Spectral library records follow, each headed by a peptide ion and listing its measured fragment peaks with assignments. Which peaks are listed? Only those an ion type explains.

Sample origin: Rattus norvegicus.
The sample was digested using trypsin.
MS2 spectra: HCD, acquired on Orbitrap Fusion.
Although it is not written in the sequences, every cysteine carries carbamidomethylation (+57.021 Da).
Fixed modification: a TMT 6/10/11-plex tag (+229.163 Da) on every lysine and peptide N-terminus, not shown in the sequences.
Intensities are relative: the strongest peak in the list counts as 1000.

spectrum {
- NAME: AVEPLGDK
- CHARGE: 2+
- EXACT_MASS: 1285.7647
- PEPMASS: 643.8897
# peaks
183.15 / 66 int. PL-CO
201.12 / 13 int. VE-CO
211.14 / 22 int. PL
229.12 / 20 int. VE
230.17 / 1000 tag ion
268.16 / 14 int. PLG
273.21 / 269 a1
286.14 / 15 int. LGD
301.21 / 683 b1
359.25 / 18 y1-NH3
372.28 / 195 a2
376.28 / 643 y1
379.73 / 15 y5^2
383.19 / 77 int. PLGD
400.28 / 449 b2
491.30 / 83 y2
501.32 / 229 a3
529.32 / 606 b3
548.32 / 306 y3
626.37 / 82 b4
634.89 / 21 precursor-H2O^2
661.41 / 94 y4
711.46 / 64 a5
739.46 / 69 b5
758.46 / 661 y5
796.48 / 33 b6
869.49 / 79 y6-H2O
887.50 / 125 y6
911.50 / 149 b7
986.57 / 81 y7
}
Conf.: 99%

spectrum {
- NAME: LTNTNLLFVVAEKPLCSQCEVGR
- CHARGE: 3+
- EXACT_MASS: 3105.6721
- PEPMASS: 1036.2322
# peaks
120.08 / 126 F immonium
158.09 / 53 y1-NH3
175.12 / 91 y1
198.09 / 37 int. TN-H2O
216.10 / 141 int. TN
219.15 / 33 int. FV-CO
230.17 / 1000 tag ion
232.14 / 60 y2
247.14 / 31 int. FV
290.08 / 37 int. CE
315.26 / 202 a1
331.21 / 140 y3
343.25 / 254 b1
371.17 / 65 int. PLC
376.13 / 35 int. CSQ
416.31 / 36 a2
443.22 / 42 y4-NH3
444.30 / 148 b2
460.25 / 42 y4
487.31 / 48 int. EK
530.35 / 56 a3
558.35 / 204 b3
586.27 / 33 int. PLCSQ
620.28 / 44 y5
631.40 / 70 a4
641.38 / 43 b4-H2O
657.41 / 31 int. VAEK
659.39 / 161 b4
745.44 / 96 a5
755.42 / 44 b5-H2O
756.41 / 29 b5-NH3
773.44 / 626 b5
781.90 / 69 y11^2
835.37 / 81 y7
858.52 / 136 a6
881.94 / 41 y13^2
886.52 / 459 b6
971.61 / 38 a7
982.58 / 44 b7-NH3
995.40 / 70 y8
999.60 / 304 b7
1108.49 / 45 y9
1146.67 / 140 b8
1188.51 / 42 y10-NH3
1205.54 / 387 y10
1245.74 / 77 b9
1562.79 / 32 y11
}
Conf.: 99%

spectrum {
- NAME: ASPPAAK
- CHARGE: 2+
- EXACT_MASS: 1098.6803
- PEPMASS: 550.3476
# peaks
157.10 / 73 int. SP-CO
185.09 / 28 int. SP
195.11 / 25 int. PP
230.17 / 1000 tag ion
240.13 / 37 int. PAA
266.15 / 55 int. PPA
273.21 / 328 a1
301.21 / 581 b1
308.20 / 150 y4^2
337.19 / 62 int. PPAA
353.18 / 23 int. SPPA
356.73 / 141 y5^2
360.24 / 269 a2
370.23 / 97 b2-H2O
376.28 / 311 y1
388.24 / 572 b2
447.31 / 263 y2
457.30 / 21 a3
467.28 / 23 b3-H2O
485.29 / 36 b3
518.35 / 179 y3
541.34 / 35 precursor-H2O^2
615.40 / 586 y4
625.39 / 67 a5
653.38 / 100 b5
712.46 / 873 y5
724.42 / 68 b6
799.49 / 251 y6
}
Conf.: 99%

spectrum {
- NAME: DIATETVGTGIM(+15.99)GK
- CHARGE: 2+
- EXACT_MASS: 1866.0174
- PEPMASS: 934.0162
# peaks
213.09 / 52 int. TE-H2O
230.17 / 1000 tag ion
231.10 / 49 int. TE
345.20 / 637 b1
376.28 / 216 y1
430.29 / 300 a2
433.30 / 184 y2
458.28 / 320 b2
501.32 / 40 a3
516.33 / 196 y3-CH4SO
529.32 / 351 b3
602.37 / 41 a4
612.36 / 52 b4-H2O
630.37 / 116 b4
686.44 / 81 y5-CH4SO
731.41 / 68 a5
741.40 / 80 b5-H2O
759.41 / 222 b5
787.49 / 44 y6-CH4SO
832.46 / 49 a6
842.44 / 109 b6-H2O
844.51 / 178 y7-CH4SO
860.45 / 204 b6
902.02 / 70 precursor-CH4SO^2
941.51 / 62 b7-H2O
959.52 / 93 b7
1016.54 / 58 b8
1174.62 / 53 b10
}
Conf.: 99%

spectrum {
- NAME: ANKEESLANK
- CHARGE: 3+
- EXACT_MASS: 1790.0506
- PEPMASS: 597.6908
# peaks
230.17 / 1000 tag ion
301.21 / 60 b1
376.28 / 232 y1
442.28 / 125 b4-H2O^2
451.28 / 73 b4^2
490.32 / 105 y2
515.80 / 134 b5^2
559.32 / 262 b6^2
561.36 / 111 y3
615.86 / 98 b7^2
761.47 / 65 y5
890.52 / 61 y6
}
Conf.: 99%

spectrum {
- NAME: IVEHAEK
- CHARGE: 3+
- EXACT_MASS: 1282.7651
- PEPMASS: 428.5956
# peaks
181.11 / 31 int. HA-CO
209.10 / 46 int. HA
230.17 / 646 tag ion
249.10 / 52 int. EH-H2O
267.11 / 41 int. EH
315.26 / 233 a1
343.25 / 524 b1
345.71 / 23 b4-H2O^2
354.72 / 245 b4^2
357.21 / 60 y4^2
376.28 / 461 y1
414.33 / 90 a2
442.32 / 591 b2
487.31 / 101 y2-H2O
505.32 / 467 y2
543.37 / 252 a3
558.35 / 23 y3-H2O
571.37 / 1000 b3
576.36 / 466 y3
680.43 / 25 a4
708.42 / 35 b4
713.41 / 41 y4
}
Conf.: 99%